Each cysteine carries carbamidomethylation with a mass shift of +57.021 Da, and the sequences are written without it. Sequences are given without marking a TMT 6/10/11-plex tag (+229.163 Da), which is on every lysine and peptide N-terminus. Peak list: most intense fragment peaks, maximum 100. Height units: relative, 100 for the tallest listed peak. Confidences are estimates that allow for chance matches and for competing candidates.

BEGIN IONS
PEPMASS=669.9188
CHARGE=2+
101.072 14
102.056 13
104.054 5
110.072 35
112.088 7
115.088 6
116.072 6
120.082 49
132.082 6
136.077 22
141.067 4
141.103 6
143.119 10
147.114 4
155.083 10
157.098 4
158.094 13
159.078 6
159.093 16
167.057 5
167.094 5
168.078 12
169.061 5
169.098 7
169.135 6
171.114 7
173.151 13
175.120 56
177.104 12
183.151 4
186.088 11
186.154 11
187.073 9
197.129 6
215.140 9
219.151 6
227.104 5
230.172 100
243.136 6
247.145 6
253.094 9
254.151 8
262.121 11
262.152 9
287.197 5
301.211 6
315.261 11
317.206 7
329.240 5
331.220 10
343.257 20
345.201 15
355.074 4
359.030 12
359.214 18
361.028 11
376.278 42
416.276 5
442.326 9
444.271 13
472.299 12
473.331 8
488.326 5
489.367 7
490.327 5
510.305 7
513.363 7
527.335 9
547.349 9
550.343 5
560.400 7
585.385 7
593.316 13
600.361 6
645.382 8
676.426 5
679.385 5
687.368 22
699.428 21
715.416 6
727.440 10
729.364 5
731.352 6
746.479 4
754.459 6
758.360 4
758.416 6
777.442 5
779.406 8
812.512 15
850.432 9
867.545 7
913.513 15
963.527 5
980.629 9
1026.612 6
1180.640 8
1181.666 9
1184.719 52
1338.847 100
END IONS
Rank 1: ELINLPGVVR, almost certain
Modified residues: only the fixed ones
Theoretical neutral mass: 1337.8234 Da
Error: -0.2 ppm
Cleavages seen: 6 of 9
Fragment matches:
mz,ion
102.056,Imm-E
112.088,Imm-R-NH3
158.094,y1-NH3
175.120,y1
230.172,whole tag
331.220,a1
359.214,b1
472.299,b2
510.305,y5-NH3
527.335,y5
585.385,b3
699.428,b4
754.459,y7
812.512,b5
867.545,y8
980.629,y9

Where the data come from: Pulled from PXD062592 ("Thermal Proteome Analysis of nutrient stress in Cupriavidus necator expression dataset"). Species: Cupriavidus necator H16. Conditions of this sample: strain: H16; material: cells. Proteins were subjected to digestion with trypsin. Spectrometer: Q Exactive. Fragments with a clear isotope pattern were recalculated as singly charged ions.